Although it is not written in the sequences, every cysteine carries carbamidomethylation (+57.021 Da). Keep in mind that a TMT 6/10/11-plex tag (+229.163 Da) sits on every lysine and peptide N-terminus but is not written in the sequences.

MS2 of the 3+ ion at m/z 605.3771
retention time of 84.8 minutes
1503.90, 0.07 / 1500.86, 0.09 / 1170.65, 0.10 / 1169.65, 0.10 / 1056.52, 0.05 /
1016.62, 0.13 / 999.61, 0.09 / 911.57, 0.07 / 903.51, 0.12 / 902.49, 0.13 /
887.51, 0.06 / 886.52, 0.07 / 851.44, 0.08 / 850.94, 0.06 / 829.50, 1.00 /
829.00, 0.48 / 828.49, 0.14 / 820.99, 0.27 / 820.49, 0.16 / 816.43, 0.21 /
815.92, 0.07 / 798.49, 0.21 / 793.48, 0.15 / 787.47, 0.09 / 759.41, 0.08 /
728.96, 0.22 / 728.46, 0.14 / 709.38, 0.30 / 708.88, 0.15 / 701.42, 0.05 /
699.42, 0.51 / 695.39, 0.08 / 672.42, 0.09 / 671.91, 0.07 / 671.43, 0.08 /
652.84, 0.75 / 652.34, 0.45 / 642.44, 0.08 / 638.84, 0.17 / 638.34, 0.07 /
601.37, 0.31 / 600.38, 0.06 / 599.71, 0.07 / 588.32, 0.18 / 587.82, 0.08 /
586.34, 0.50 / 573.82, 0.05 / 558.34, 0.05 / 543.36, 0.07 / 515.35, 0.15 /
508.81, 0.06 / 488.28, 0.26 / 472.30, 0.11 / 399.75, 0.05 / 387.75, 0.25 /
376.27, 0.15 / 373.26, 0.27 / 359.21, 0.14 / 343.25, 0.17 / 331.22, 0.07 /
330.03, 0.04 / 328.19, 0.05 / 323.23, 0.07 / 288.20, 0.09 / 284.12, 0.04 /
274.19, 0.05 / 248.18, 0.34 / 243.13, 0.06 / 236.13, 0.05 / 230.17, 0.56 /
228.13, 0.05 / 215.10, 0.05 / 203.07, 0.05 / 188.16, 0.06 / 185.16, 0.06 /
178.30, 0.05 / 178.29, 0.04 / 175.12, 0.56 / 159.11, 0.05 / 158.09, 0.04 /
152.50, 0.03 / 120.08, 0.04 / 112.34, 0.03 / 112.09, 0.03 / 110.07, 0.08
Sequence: ELNLVLEEIKR (very strong)
Mods: only the fixed ones; Monoisotopic mass: 1813.1079 Da; Mass error: +0.9 ppm
Peak annotations:
- 230.17: intact tag
- 175.12: y1
- 699.42: b4
- 586.34: b3
- 387.75: y4^2
- 728.96: y10^2 iso1
- 798.49: b5
- 515.35: y2-NH3
- 359.21: b1
- 728.46: y10^2
- 1016.62: y6
- 472.30: b2
- 1170.65: b8 iso1
- 1169.65: b8
- 999.61: y6-NH3
- 671.43: a4
- 911.57: b6
- 599.71: prec-NH3^3
- 323.23: y3^2
- 331.22: a1
- 671.91: y9^2
- 886.52: y5-NH3
- 508.81: y6^2
- 558.34: y7^2
- 158.09: y1-NH3
- 112.09: immonium R-NH3

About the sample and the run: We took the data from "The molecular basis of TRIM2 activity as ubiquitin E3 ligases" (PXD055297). Organisms in this study: Homo sapiens and Mus musculus. Sample conditions: method: TMT isobaric labelling, high pH reversed-phase fractionation, nanoLC-MS/MS DDA; fraction: fraction 3. Digestion: trypsin. Fragmentation | HCD.